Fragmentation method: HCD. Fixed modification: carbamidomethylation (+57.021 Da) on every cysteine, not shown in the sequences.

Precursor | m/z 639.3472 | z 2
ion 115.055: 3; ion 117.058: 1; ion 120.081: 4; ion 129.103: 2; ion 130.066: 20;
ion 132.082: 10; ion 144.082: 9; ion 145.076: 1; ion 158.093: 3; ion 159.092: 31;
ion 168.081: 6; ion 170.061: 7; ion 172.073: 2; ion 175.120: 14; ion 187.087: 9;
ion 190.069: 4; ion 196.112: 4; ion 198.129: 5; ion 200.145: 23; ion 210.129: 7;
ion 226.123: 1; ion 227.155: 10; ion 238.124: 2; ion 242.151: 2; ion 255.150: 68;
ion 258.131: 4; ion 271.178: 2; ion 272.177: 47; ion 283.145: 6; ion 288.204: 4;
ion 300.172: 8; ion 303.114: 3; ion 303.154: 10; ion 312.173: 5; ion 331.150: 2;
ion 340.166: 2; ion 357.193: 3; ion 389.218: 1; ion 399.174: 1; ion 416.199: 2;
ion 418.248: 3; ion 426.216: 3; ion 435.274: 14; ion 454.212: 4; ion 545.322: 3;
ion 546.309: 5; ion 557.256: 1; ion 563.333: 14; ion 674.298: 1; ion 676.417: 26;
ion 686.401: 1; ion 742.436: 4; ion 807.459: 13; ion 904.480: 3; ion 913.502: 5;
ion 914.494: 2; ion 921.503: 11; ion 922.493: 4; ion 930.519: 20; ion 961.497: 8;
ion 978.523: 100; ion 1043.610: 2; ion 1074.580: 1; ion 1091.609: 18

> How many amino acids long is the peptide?
Length: 10 residues.

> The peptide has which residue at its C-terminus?
Arginine (R)

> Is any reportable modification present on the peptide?
No modifications to list.

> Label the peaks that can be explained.
y(1)	175.120
y(2)	288.204
y(3)	435.274
y(4)	563.333
y(5)	676.417
y(6)	807.459
y(7)	921.503
y(8)	978.523
y(9)	1091.609
y(9)²⁺	546.309
b(2)	300.172
b(3)	357.193
y(1)-NH3	158.093
y(2)-NH3	271.178
y(3)-NH3	418.248
y(4)-H2O	545.322
y(7)-NH3	904.480
y(8)-NH3	961.497
y(9)-NH3	1074.580
b(4)-NH3	454.212
a(2)	272.177
internal GN	172.073
internal LQ	242.151
internal GNM	303.114
internal LQF	389.218
internal LGNM	416.199
F immonium	120.081
W immonium	159.092

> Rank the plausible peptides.
WLGNMLQFLR
Reliability: 0.99

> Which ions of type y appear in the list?
y1, y2, y3, y4, y5, y6, y7, y8 and y9.